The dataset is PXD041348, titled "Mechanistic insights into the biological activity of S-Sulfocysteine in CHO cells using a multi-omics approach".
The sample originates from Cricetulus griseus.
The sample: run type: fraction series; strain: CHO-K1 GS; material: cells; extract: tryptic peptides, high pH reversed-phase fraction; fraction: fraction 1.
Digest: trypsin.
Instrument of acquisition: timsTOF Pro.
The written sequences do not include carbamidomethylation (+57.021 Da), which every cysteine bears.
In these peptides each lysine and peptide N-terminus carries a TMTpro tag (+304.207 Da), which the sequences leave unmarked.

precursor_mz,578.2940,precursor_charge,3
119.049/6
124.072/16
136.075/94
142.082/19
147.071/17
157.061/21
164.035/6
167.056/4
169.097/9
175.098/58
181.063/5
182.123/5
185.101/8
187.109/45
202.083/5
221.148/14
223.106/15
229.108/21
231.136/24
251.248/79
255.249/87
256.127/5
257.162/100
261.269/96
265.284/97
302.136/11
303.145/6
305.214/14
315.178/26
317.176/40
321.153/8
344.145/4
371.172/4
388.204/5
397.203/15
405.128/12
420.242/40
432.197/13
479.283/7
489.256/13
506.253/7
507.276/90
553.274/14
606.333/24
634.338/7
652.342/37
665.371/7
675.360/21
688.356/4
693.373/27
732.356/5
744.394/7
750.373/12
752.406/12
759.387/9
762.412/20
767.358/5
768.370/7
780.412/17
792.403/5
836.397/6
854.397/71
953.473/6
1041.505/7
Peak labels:
| m/z | ion |
|---|---|
| 553.274 | y4 |
| 652.342 | y5 |
| 767.358 | y6 |
| 854.397 | y7 |
| 953.473 | y8 |
| 420.242 | b1 |
| 507.276 | b2 |
| 606.333 | b3 |
| 693.373 | b4 |
| 780.412 | b5 |
| 321.153 | y2-NH3 |
| 634.338 | y5-H2O |
| 836.397 | y7-H2O |
| 489.256 | b2-H2O |
| 675.360 | b4-H2O |
| 479.283 | a2 |
| 302.136 | VSD internal |
| 136.075 | Imm-Y |
| 305.214 | tag ion |
ID: DSVSSVSDVSQYR [0.99]
Modifications: only the fixed ones | Error: +0.1 ppm | Measured neutral mass: 1731.860 Da